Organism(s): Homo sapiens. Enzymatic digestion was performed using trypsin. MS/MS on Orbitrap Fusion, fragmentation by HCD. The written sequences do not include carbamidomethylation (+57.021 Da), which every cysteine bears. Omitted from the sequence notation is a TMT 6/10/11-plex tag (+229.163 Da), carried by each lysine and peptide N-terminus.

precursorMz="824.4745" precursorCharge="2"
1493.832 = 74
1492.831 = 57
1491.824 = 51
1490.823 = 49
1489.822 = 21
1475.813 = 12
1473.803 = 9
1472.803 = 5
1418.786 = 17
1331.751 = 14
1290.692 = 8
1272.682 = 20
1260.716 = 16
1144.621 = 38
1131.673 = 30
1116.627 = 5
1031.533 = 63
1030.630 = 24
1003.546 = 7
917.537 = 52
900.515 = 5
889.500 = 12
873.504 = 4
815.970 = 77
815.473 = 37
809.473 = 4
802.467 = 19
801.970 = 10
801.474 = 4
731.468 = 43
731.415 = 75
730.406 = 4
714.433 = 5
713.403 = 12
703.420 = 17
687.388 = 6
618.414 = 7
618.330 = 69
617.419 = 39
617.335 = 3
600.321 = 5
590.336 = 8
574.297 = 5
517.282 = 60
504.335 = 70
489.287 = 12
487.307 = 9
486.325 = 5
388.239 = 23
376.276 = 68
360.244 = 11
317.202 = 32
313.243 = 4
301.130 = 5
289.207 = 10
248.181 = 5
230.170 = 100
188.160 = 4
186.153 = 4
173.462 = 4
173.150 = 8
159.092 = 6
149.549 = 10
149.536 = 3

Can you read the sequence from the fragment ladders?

Precursor m/z 824.4745 at 2+ works out to 1646.934 Da neutral mass.

y ions: C-terminus first, starting mass water plus a proton (19.018):
y1 376.276: +357.258 = K(+229.16)
y2 504.335: +128.059 = Q
y3 617.419: +113.084 = L/I
y4 731.468: +114.049 = N
y5 917.537: +186.069 = W
y6 1030.630: +113.093 = L/I
y7 1131.673: +101.043 = T
y8 1260.716: +129.043 = E
y9 1331.751: +71.035 = A
Whole peptide (MH+) minus the last y ion: 316.19 = S with the terminal +229.16

Reading from the N-terminal end, the b series starts at a proton (1.007):
b1 317.202: +316.195 = S with the terminal +229.16
b2 388.239: +71.037 = A
b3 517.282: +129.043 = E
b4 618.330: +101.048 = T
b5 731.415: +113.085 = L/I
b7 1031.533: +300.118 = tentatively H + Y, or N + W, order unknown
b8 1144.621: +113.088 = L/I
b9 1272.682: +128.061 = Q
Gap from the last b ion to MH+ - H2O: 357.25 = K(+229.16)

Calculated mass 1646.940 Da; matched peptide SAETLWNIQK. These steps cannot tell L from I.

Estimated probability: 99%
Annotation:
- y1, 376.28
- y2, 504.34
- y3, 617.42
- y4, 731.47
- y5, 917.54
- y6, 1030.63
- y7, 1131.67
- y8, 1260.72
- y9, 1331.75
- b1, 317.20
- b2, 388.24
- b3, 517.28
- b4, 618.33
- b5, 731.42
- b7, 1031.53
- b8, 1144.62
- b9, 1272.68
- y2-H2O, 486.33
- y2-NH3, 487.31
- y4-NH3, 714.43
- y5-NH3, 900.52
- b4-H2O, 600.32
- b5-H2O, 713.40
- a1, 289.21
- a2, 360.24
- a3, 489.29
- a4, 590.34
- a5, 703.42
- a7, 1003.55
- a8, 1116.63
- prec-H2O²⁺, 815.47
- prec-NH3²⁺, 815.97
- int. WN, 301.13
- imm W, 159.09
- cleaved tag, 230.17